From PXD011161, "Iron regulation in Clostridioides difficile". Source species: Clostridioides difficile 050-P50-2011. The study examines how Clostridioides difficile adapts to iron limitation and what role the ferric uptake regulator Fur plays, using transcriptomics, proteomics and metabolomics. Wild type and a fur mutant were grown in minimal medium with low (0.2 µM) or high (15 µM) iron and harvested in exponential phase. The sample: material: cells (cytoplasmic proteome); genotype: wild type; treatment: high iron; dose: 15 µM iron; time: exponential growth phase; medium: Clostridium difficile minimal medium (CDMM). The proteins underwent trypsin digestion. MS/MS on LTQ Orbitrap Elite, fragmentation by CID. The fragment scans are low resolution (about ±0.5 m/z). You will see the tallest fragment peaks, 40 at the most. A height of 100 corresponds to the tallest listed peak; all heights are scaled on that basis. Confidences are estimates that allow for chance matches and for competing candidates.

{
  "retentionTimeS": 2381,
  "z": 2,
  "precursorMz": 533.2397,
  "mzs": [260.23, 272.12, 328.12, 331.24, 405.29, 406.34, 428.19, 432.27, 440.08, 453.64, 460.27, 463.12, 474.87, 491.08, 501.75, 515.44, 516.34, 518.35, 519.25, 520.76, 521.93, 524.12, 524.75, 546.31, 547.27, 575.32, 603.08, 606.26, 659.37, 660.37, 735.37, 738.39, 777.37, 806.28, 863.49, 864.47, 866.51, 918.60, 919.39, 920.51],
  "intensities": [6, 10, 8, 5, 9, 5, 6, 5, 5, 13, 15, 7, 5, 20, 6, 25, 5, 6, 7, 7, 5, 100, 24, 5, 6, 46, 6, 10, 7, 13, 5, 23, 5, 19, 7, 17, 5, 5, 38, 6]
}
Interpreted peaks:
260.23	y(2)
331.24	y(3)
460.27	y(4)
575.32	y(5)
738.39	y(6)
328.12	b(3)
491.08	b(4)
606.26	b(5)
735.37	b(6)
806.28	b(7)
919.39	b(8)
524.12	p-H2O^2
920.51	b(8) 13C
Candidate: (-17.03)-QSEYDEAIK
Match probability: 0.99
Share of listed intensity explained: 57%
Bond coverage: 6 of 8
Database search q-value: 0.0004